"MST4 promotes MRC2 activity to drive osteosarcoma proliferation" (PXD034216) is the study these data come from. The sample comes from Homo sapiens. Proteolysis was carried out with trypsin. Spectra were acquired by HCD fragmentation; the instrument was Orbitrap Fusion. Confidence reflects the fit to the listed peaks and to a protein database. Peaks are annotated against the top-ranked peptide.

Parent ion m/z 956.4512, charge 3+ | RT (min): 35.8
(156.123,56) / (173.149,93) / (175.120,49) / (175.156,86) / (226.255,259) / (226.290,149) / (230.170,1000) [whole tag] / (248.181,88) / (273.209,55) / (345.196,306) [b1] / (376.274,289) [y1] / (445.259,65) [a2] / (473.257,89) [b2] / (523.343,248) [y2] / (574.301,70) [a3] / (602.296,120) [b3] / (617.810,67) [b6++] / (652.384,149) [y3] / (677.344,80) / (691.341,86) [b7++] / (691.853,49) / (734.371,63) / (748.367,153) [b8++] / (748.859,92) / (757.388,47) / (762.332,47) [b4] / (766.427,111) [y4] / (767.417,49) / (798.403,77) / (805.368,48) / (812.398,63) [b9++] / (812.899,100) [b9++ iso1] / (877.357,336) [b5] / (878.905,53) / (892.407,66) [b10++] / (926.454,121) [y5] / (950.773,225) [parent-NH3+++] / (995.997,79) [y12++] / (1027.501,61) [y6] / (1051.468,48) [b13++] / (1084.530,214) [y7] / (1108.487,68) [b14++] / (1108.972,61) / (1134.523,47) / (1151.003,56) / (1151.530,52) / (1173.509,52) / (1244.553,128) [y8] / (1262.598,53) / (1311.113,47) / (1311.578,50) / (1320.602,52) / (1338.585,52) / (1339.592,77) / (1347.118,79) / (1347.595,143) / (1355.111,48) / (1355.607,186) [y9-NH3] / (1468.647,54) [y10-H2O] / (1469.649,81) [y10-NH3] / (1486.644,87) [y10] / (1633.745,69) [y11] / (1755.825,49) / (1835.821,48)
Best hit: [TMT6plex]-DQEC[Carbamidomethyl]DK[TMT6plex]FNQC[Carbamidomethyl]GTC[Carbamidomethyl]NEFK[TMT6plex]
ID confidence: almost certain
Also possible: none
Modified residues: a TMT 6/10/11-plex tag on the N-terminus, carbamidomethylation on C4, a TMT 6/10/11-plex tag on K6, carbamidomethylation on C10, carbamidomethylation on C13 and a TMT 6/10/11-plex tag on K17
Chemical formula: C111[13C]12H190N29[15N]3O40S3
Calculated monoisotopic mass: 2866.3293 Da
Intensity explained: 67%
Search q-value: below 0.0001
Taxon: Homo sapiens
Observed mass: 2866.332 Da
Residues the ladder does not order: none